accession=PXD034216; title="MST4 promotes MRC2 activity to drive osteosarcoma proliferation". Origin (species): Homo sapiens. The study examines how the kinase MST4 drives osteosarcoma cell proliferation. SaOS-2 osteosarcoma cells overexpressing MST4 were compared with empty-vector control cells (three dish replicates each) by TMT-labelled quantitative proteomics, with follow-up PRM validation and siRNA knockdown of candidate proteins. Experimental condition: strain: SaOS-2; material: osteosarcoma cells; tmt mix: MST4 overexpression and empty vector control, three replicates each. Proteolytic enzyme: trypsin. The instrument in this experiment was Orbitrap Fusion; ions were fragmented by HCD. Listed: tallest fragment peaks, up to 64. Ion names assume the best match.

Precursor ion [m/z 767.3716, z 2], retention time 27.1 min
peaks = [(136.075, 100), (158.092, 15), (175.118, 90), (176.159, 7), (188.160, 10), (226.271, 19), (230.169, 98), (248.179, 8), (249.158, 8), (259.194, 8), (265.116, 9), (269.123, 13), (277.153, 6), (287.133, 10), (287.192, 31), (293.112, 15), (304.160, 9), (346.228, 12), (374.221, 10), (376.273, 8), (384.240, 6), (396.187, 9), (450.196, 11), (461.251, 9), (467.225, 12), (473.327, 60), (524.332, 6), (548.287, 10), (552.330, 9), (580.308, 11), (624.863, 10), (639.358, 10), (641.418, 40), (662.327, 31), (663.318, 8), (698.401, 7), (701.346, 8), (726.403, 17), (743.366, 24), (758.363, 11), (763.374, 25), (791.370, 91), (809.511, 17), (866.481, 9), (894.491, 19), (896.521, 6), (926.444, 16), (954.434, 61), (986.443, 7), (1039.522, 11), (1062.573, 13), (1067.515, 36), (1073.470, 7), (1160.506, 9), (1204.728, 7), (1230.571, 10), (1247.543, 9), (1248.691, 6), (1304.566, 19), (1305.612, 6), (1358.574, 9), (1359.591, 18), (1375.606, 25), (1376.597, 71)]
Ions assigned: [(175.118, "y1 +R"), (304.160, "y2 +E"), (467.225, "y3 +Y"), (580.308, "y4 +L"), (743.366, "y5 +Y"), (986.443, "y7 +NE"), (1073.470, "y8 +S"), (1160.506, "y9 +S"), (1247.543, "y10 +S"), (287.192, "b1 +[TMT6plex]-G"), (374.221, "b2 +S"), (461.251, "b3 +S"), (548.287, "b4 +S"), (662.327, "b5 +N"), (791.370, "b6 +E"), (954.434, "b7 +Y"), (1067.515, "b8 +L"), (1230.571, "b9 +Y"), (158.092, "y1-17"), (287.133, "y2-17"), (450.196, "y3-17"), (259.194, "a1"), (346.228, "a2"), (763.374, "a6"), (1039.522, "a8"), (758.363, "parent-18(2+)"), (249.158, "int YL-28"), (265.116, "int EY-28"), (277.153, "int YL"), (293.112, "int EY"), (136.075, "immonium Y"), (230.169, "intact tag")]
Candidates:
1. [TMT6plex]-GSSSNEYLYER (prob. 99%)
Mods: a TMT 6/10/11-plex tag on the N-terminus; Chemical formula: C63[13C]4H101N16[15N]O24; Calculated mass: 1532.7310 Da; Precursor error: -1.5 ppm; Intensity explained: 62%; Bond coverage: 10 of 10; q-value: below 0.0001; Source protein: Tetratricopeptide repeat protein 28 (TTC28, Q96AY4); Residues: 1439-1449; Species: Homo sapiens; Measured neutral mass: 1532.729 Da